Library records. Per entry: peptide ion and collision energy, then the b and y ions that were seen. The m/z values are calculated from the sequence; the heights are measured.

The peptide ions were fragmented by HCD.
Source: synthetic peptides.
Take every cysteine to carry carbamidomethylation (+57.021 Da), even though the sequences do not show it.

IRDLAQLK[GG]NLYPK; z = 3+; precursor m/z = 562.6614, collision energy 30
147.113 210 y1
244.166 999 y2
285.174 50 b5^2
349.203 70 b6^2
407.229 260 y3
438.751 60 y6^2
495.293 120 y7^2
498.303 210 b4
520.313 80 y4
526.814 60 b8^2
569.341 529 b5
583.836 60 b9^2
634.356 450 y5
640.378 110 b10^2
651.382 20 y10^2
697.399 629 b6
721.909 60 b11^2
810.483 340 b7
876.494 320 y6
989.578 170 y7
1052.621 40 b8

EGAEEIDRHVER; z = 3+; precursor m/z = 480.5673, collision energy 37
175.119 569 y1
187.071 90 b2
258.108 40 b3
270.648 90 y4^2
304.162 150 y2
348.699 759 y5^2
403.230 220 y3
406.212 360 y6^2
462.754 699 y7^2
527.275 999 y8^2
540.289 250 y4
591.797 569 y9^2
627.315 260 y10^2
655.826 390 y11^2

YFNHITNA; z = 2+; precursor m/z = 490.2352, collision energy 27
204.098 687 y2
305.146 208 y3
311.139 302 b2
338.166 73 b5^2
388.690 177 b6^2
425.182 73 b3
445.711 448 b7^2
555.289 83 y5
562.241 468 b4
669.331 801 y6
675.325 687 b5
776.373 999 b6
816.400 416 y7
890.416 312 b7

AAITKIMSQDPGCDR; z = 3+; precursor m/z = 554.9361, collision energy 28
143.081 150 b2
175.119 40 y1
256.166 50 b3
302.629 549 y5^2
357.213 40 b4
360.142 60 y6^2
450.177 30 y3
485.308 20 b5
507.198 130 y4
530.279 20 b10^2
598.392 60 b6
604.251 999 y5
653.798 100 y11^2
704.321 320 y12^2
719.278 160 y6
729.433 60 b7
760.863 290 y13^2
796.382 50 y14^2
816.465 20 b8
847.336 20 y7
934.368 60 y8
1059.550 80 b10
1065.409 60 y9
1178.493 40 y10

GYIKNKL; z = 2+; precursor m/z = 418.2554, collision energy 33
132.102 190 y1
221.092 480 b2
260.197 350 y2
308.213 230 y5^2
334.176 80 b3
374.240 549 y3
389.745 120 y6^2
502.335 999 y4
576.314 140 b5
615.419 619 y5
704.409 50 b6

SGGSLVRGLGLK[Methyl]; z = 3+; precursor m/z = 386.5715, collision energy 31
145.061 180 b2
161.128 260 y1
202.082 40 b3
274.213 30 y2
329.224 30 y6^2
331.234 60 y3
378.758 120 y7^2
435.300 150 y8^2
478.816 200 y9^2
501.340 90 y5
507.327 729 y10^2
535.838 999 y11^2
657.441 30 y6
756.509 30 y7

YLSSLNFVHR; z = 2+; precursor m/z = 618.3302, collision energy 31
175.119 110 y1
277.155 250 b2
312.178 120 y2
364.187 50 b3
393.224 30 y6^2
411.246 80 y3
436.741 50 y7^2
451.219 10 b4
480.257 180 y8^2
536.799 80 y9^2
558.315 100 y4
672.358 260 y5
785.442 120 y6
872.474 200 y7
924.483 10 b8
959.506 999 y8
1072.590 70 y9

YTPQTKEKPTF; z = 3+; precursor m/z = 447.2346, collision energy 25
166.086 60 y1
265.118 110 b2
364.187 30 y3
489.766 30 y8^2
538.293 999 y9^2
587.809 10 b10^2
588.817 170 y10^2
621.324 20 y5
749.419 10 y6
850.467 50 y7
978.525 10 y8

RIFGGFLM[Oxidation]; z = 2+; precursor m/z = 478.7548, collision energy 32
166.053 999 y1
270.192 20 b2
279.137 160 y2
417.261 20 b3
474.282 30 b4
531.304 170 b5
678.372 629 b6
791.456 450 b7

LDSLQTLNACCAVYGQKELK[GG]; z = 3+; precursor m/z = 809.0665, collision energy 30
229.118 370 b2
261.156 450 y1
316.150 460 b3
316.192 20 y4^2
374.240 210 y2
429.234 80 b4
490.264 90 y7^2
503.282 50 y3
557.293 150 b5
631.377 210 y4
658.341 90 b6
735.347 60 y11^2
759.436 110 y5
770.866 90 y12^2
771.425 90 b7
816.457 789 y6
827.887 140 y13^2
884.429 110 y14^2
885.468 80 b8
934.953 160 y15^2
956.505 90 b9
961.959 30 b17^2
979.521 999 y7
998.983 80 y16^2
1078.589 250 y8
1099.041 30 y18^2
1149.626 150 y9
1156.554 40 y19^2
1309.657 90 y10
1347.603 30 b12
1469.688 70 y11
1540.725 30 y12
1654.768 30 y13

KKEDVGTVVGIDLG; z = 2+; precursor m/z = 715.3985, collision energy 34
189.123 549 y2
257.197 150 b2
304.150 150 y3
379.706 90 b7^2
386.240 70 b3
429.240 280 b8^2
478.774 110 b9^2
501.267 190 b4
507.285 220 b10^2
563.827 100 b11^2
573.324 70 y6
600.335 370 b5
621.340 529 b12^2
657.357 180 b6
758.404 360 b7
857.473 999 b8
956.541 579 b9
1013.563 689 b10
1126.647 260 b11
1241.674 539 b12

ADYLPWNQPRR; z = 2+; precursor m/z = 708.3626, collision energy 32
175.119 154 y1
350.135 359 b3
428.273 51 y3
463.219 26 b4
477.257 461 y7^2
533.799 102 y8^2
615.331 999 y9^2
856.454 26 y6
953.506 256 y7
1241.606 26 b10